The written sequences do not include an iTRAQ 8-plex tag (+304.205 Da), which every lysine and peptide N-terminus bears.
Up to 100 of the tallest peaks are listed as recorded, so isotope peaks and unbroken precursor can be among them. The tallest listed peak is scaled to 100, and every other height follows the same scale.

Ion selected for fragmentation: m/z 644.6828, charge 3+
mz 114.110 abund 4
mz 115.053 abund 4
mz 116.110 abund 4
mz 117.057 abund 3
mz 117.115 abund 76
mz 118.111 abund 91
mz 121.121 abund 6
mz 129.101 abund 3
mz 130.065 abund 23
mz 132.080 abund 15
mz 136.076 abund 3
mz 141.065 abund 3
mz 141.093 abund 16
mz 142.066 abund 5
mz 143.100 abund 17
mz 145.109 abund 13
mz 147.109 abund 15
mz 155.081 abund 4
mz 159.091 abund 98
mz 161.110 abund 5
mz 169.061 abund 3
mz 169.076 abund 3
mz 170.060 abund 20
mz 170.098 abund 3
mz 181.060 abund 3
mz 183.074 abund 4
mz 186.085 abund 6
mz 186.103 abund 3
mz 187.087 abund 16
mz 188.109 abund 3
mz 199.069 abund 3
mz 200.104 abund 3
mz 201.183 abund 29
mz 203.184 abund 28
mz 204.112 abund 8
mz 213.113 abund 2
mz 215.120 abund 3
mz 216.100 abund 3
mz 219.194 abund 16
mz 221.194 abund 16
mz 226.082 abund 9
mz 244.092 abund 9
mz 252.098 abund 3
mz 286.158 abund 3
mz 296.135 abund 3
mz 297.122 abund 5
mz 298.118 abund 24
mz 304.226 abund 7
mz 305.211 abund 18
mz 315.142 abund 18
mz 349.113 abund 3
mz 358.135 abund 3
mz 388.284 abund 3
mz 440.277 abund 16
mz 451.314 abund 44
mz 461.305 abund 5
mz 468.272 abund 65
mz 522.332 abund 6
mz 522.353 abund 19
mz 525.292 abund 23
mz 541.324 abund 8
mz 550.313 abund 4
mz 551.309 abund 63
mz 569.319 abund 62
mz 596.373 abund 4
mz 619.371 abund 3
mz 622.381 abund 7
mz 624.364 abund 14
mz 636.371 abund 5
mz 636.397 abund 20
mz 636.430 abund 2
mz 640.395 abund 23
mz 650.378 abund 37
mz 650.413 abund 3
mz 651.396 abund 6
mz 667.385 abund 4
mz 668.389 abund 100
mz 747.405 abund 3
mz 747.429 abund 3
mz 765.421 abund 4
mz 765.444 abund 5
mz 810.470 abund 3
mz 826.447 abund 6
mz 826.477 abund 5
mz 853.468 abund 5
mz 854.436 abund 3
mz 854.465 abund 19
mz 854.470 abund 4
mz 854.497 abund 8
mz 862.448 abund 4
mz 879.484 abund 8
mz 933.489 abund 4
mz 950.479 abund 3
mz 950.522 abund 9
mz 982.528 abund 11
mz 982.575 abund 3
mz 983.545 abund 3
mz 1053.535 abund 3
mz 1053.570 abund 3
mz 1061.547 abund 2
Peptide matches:
1. YTVWQANENAK - very strong, 99%
Modifications: only the fixed ones
Monoisotopic mass: 1931.0362 Da
Mass error: -5.0 ppm
Matched intensity: 66%
Source protein: Pyruvate synthase subunit PorA (porA, A0A097QRN7)
Organism: Thermococcus eurythermalis
Order not fixed by the main ion series: none
Peak assignments:
451.314: y1
522.353: y2
636.397: y3
765.444: y4
879.484: y5
950.522: y6
468.272: b1
569.319: b2
668.389: b3
854.465: b4
982.528: b5
1053.570: b6
619.371: y3-17
747.429: y4-18
862.448: y5-17
933.489: y6-17
1061.547: y7-17
551.309: b2-18
650.378: b3-18
440.277: a1
541.324: a2
640.395: a3
826.477: a4
186.085: internal AN
200.104: internal QA
216.100: internal NE-28
226.082: internal NE-18
244.092: internal NE
286.158: internal VW
315.142: internal WQ
358.135: internal NEN
136.076: immonium Y
159.091: immonium W
305.211: cleaved tag
114.110: reporter
116.110: reporter
117.115: reporter
118.111: reporter
121.121: reporter
983.545: b5 M+1

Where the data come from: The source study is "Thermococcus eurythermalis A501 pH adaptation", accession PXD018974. The origin of the sample is Thermococcus eurythermalis. Conditions of this sample: strain: A501; material: cells; medium: Thermococcales rich medium; time: mid-exponential phase; mixed conditions: pH 4, pH 7 (control), pH 9; genome: CP008887-CP008888. The digesting enzyme was trypsin. The experiment used TripleTOF 5600 as its mass spectrometer.